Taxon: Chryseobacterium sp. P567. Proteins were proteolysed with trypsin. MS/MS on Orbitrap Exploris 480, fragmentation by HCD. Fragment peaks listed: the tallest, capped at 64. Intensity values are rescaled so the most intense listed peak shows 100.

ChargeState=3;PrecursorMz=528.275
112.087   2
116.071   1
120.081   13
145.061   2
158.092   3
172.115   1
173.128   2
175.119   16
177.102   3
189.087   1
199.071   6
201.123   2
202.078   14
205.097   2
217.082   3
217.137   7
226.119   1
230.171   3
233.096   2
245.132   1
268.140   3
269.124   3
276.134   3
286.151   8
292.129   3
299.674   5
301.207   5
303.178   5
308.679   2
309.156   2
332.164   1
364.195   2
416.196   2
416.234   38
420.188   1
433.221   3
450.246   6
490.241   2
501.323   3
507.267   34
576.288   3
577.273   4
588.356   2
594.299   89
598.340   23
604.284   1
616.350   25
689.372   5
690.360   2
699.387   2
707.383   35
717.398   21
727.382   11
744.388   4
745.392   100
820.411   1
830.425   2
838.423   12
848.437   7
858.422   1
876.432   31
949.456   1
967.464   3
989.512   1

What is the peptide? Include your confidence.
(+229.16)-ADISEMLSGFQR
Certainty: 0.99

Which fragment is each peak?
  175.119 y1
  303.178 y2
  450.246 y3
  507.267 y4
  594.299 y5
  707.383 y6
  838.423 y7
  967.464 y8
  301.207 b1
  416.234 b2
  616.350 b4
  745.392 b5
  876.432 b6
  989.512 b7
  158.092 y1-NH3
  286.151 y2-NH3
  433.221 y3-NH3
  490.241 y4-NH3
  576.288 y5-H2O
  577.273 y5-NH3
  689.372 y6-H2O
  690.360 y6-NH3
  820.411 y7-H2O
  949.456 y8-H2O
  598.340 b4-H2O
  727.382 b5-H2O
  858.422 b6-H2O
  501.323 a3
  588.356 a4
  717.398 a5
  848.437 a6
  145.061 int(SG)
  173.128 int(IS-CO)
  177.102 int(GF-CO)
  189.087 int(SE-CO)
  199.071 int(SE-H2O)
  201.123 int(IS)
  205.097 int(GF)
  217.082 int(SE)
  217.137 int(ML-CO)
  245.132 int(ML)
  276.134 int(FQ)
  292.129 int(SGF)
  332.164 int(MLS)
  420.188 int(SGFQ)
  112.087 Imm-R-NH3
  120.081 Imm-F
  230.171 cleaved tag

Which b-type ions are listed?
b1, b2, b4, b5, b6 and b7.

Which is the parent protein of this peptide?
Transketolase (EG352_08410, A0AAD0YS00, Chryseobacterium indologenes), residues 231 to 242 (not unique: other genes encoding it, 2).